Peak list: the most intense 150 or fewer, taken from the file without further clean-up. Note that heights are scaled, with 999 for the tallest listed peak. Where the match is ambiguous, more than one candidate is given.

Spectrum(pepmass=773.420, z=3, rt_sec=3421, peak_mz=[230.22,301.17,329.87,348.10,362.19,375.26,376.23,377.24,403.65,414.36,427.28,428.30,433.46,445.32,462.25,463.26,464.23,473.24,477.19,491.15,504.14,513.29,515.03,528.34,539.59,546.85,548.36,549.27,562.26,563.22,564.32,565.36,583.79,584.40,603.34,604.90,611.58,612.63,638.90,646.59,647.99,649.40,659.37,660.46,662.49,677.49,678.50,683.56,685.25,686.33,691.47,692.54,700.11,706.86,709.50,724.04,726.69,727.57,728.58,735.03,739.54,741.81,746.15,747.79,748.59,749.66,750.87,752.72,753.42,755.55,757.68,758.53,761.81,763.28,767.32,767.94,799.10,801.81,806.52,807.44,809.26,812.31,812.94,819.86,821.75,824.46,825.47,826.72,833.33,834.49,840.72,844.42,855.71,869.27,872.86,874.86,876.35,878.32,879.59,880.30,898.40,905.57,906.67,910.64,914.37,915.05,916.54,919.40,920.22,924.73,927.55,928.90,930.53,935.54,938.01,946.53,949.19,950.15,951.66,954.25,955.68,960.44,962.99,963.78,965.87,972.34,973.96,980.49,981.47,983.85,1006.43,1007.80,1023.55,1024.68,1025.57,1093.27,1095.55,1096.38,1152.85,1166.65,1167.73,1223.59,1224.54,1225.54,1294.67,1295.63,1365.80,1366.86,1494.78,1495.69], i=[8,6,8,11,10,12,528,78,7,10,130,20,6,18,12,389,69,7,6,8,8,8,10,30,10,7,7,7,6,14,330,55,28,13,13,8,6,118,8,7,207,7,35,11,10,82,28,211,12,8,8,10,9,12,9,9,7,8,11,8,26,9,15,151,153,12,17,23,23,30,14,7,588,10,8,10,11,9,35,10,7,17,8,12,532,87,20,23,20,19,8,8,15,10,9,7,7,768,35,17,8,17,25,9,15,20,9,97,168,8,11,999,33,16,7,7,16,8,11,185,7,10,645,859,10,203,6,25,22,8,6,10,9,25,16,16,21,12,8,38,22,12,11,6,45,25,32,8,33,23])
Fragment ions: y1 +K[TMT6plex] 376.23, y2 +S 463.26, y3 +T 564.32, y4 +L 677.49, y5 +F 824.46, y7 +AE 1024.68, b6 833.33, b7 +F 980.49, b9 +DA 1166.65, b9 2+ 583.79, b11 +GA 1294.67, b11 2+ 647.99, b12 +A 1365.80, b12 2+ 683.56, b13 +E 1494.78, b13 2+ 747.79, b14 2+ +F 821.75, b15 2+ +L 878.32, b16 2+ +T 928.90, b17 2+ +S 972.34, y4-H2O 659.37, y5-H2O 806.52, b16-H2O 2+ 919.40, b17-H2O 2+ 962.99, y10 2+ or b10 2+ 612.63, y1 isotope 377.24, y2 isotope 464.23, y3 isotope 565.36, y4-H2O isotope 660.46, y4 isotope 678.50, y5-H2O isotope 807.44, y5 isotope 825.47, y7 isotope 1025.57, b9 isotope 1167.73, b11 isotope 1295.63, b12 isotope 1366.86, b13 isotope 1495.69
Best hit: [TMT6plex]-AIGNTFFDAGAAEFLTSK[TMT6plex]
Conf.: 99%
PTMs: a TMT 6/10/11-plex tag on the N-terminus and a TMT 6/10/11-plex tag on K18 | Elemental formula: C101[13C]8H166N22[15N]2O31 | Calculated mass: 2317.2360 Da | Backbone bonds with an ion: 10 of 17 | Source protein: Pyridine nucleotide-disulfide oxidoreductase domain-containing protein 1 (PYROXD1, Q8WU10) | Protein's organism: Homo sapiens | Residues the ladder does not order: A1-F6, D8-A9, G10-A11

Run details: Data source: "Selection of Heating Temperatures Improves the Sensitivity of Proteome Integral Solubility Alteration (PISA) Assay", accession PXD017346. The sample analysed here came from Homo sapiens. Lysates reduced (TCEP), alkylated (iodoacetamide), SP3 on-bead Lys-C/trypsin digestion, TMT labelling, pooling, high-pH reversed-phase fractionation into 24 fractions; LC-MS/MS with FAIMS on Orbitrap Fusion. Experimental condition: material: cell line lysate. Peptides were produced with trypsin as the protease. Acquisition details: instrument Orbitrap Fusion, fragmentation CID. MS2 resolution: low (0.5 m/z tolerance).